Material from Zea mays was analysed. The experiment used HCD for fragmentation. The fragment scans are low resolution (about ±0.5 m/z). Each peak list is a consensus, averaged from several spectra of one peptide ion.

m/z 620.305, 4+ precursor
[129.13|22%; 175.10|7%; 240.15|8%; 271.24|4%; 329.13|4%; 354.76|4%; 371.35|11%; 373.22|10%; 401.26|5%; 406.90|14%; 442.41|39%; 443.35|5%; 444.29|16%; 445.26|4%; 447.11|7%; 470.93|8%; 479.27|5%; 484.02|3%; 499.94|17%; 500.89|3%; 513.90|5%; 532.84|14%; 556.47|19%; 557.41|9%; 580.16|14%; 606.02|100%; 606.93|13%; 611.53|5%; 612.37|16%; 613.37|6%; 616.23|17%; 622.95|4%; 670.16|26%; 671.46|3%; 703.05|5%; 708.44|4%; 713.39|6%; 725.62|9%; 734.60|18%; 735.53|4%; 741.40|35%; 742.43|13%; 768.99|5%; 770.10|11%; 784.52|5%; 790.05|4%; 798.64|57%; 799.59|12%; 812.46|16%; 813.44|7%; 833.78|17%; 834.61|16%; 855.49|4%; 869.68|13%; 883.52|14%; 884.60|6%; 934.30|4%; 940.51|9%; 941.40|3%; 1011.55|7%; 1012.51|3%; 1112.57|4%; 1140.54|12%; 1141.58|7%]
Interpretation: RTDAPAEAAGAEKPDDSAPARPER (secure, 99%)
Modified residues: none
Theoretical neutral mass: 2477.1895 Da
Backbone bonds with an ion: 14 of 23
Residues whose order the peaks leave open: R1-D3, A9-G10, P14-D15, D16-A20, P22-E23
Labelled peaks:
- y1, 175.10
- y3, 401.26
- y4, 557.41
- y9(2+), 499.94
- y11(2+), 606.02
- y12(2+), 670.16
- y13(2+), 734.60
- y14(2+), 770.10
- y16(3+), 556.47
- y17(2+), 869.68
- y17(3+), 580.16
- y18(2+), 934.30
- b3, 373.22
- b4, 444.29
- b5(2+), 271.24
- b6, 612.37
- b7(2+), 371.35
- b8, 812.46
- b8(2+), 406.90
- b10, 940.51
- b10(2+), 470.93
- b11, 1011.55
- b12, 1140.54
- y6-NH3, 708.44
- b2-H2O, 240.15
- a1, 129.13
- a7, 713.39
- a9, 855.49
- b9(2+) or y8(2+), 442.41
- y15(3+) or b16(3+), 532.84
- y15(2+) or b16(2+), 798.64
- y8 or b9, 883.52
- precursor-H2O(4+), 616.23
- b4 13C, 445.26
- b6 13C, 613.37
- b8 13C, 813.44
- b10 13C, 941.40
- b11 13C, 1012.51
- b12 13C, 1141.58